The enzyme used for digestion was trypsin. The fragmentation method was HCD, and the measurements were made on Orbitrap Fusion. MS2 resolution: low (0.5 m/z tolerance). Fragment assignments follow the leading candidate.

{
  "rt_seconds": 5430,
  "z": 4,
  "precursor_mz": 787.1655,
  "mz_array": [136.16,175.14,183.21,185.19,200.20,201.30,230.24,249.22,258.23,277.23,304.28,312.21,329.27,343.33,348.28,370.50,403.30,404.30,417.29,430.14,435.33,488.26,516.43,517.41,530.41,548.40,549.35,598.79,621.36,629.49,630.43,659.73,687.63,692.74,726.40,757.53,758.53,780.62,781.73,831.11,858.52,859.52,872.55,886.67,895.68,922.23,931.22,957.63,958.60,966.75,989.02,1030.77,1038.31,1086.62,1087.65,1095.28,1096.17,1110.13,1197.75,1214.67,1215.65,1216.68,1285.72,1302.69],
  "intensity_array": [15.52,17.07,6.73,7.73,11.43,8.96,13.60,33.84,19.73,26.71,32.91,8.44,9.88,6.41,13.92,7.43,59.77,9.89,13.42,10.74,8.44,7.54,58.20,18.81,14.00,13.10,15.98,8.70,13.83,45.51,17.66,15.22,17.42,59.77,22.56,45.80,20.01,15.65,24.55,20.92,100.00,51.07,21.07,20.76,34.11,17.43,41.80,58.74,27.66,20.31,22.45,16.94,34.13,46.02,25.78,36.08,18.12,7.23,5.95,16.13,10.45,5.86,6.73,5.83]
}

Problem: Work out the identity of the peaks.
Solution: 858.52 is y7, 403.30 is y3, 957.63 is y8, 516.43 is y4, 859.52 is y7 13C, 1086.62 is y9, 757.53 is y6, 629.49 is y5, 931.22 is b17^2, 1095.28 is b20^2, 895.68 is b16^2, 249.22 is a2, 304.28 is y2, 958.60 is y8 13C, 277.23 is b2, 1087.65 is y9 13C, 831.11 is b15^2, 886.67 is b16-H2O^2, 966.75 is b18^2, 758.53 is y6 13C, 517.41 is y4 13C, 630.43 is y5 13C, 687.63 is b12^2, 175.14 is y1, 1030.77 is b19^2, 1214.67 is y10, 780.62 is b14^2, 136.16 is imm. Y, 530.41 is b5-H2O, 348.28 is b3, 417.29 is b4-H2O, 548.40 is b5, 1215.65 is y10 13C, 404.30 is y3 13C, 435.33 is b4, 1197.75 is y10-NH3, 1302.69 is b11

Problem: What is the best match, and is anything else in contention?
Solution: LYASILQQKEQAADTEAAQEVTQLLVER (99%)

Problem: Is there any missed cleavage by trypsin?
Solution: No cut occurred after K9, so the count is 1.

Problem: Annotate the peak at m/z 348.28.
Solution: Ion b3 is the peak at m/z 348.28: the first 3 residues (LYA), charge 1+.